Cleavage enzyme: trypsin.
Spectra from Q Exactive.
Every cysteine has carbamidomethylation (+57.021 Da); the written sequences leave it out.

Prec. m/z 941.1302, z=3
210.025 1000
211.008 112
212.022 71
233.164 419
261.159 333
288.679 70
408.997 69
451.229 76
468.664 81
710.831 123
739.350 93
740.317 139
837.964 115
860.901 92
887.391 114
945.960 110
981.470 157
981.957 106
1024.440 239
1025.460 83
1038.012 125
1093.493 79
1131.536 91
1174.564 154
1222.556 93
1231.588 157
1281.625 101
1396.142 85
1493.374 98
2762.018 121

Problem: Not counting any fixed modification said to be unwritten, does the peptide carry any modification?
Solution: No modification to report.

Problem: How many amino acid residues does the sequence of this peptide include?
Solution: It contains 25 residues.

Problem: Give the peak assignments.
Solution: 451.229 y(3)+; 740.317 y(6)+; 887.391 y(7)+; 1024.440 y(8)+; 710.831 y(11)++; 739.350 y(12)++; 860.901 y(14)++; 945.960 y(16)++; 981.470 y(17)++; 1038.012 y(18)++; 1174.564 y(21)++; 1231.588 y(22)++; 261.159 b(2)+; 1222.556 y(22)-H2O++; 233.164 a(2)+

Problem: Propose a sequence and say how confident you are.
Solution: FLVNSGELAGLGWGPLWHFSSDFER (very strong)

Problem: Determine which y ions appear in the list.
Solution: y3, y6, y7, y8, y11, y12, y14, y16, y17, y18, y21 and y22.

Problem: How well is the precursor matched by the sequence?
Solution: Calculation gives m/z 941.1293, hence an error of +1.0 ppm.